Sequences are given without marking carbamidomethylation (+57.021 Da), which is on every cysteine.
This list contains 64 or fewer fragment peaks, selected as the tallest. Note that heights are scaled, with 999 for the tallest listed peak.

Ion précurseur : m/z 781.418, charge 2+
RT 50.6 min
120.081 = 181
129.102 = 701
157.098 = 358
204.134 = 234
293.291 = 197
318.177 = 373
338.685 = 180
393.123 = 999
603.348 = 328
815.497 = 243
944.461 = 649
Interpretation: GVENSLM(ox)LVTALNGK
Probability: 0.90
Chemical formula: C66H116N18O23S | Bonds covered: 5 of 14 | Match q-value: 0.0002 | Observed mass: 1560.821 Da
Peak labels: 129.102 a2, 157.098 b2, 204.134 y2, 318.177 y3, 603.348 y6, 815.497 y8

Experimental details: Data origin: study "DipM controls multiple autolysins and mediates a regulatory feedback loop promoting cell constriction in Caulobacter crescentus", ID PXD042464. Source organism: Caulobacter vibrioides. Conditions of this sample: strain: NA1000 derivative; material: cells; extract: anti-FLAG co-immunoprecipitation after formaldehyde crosslinking. The enzyme used for digestion was trypsin. Which instrument and fragmentation? Q Exactive Plus and HCD.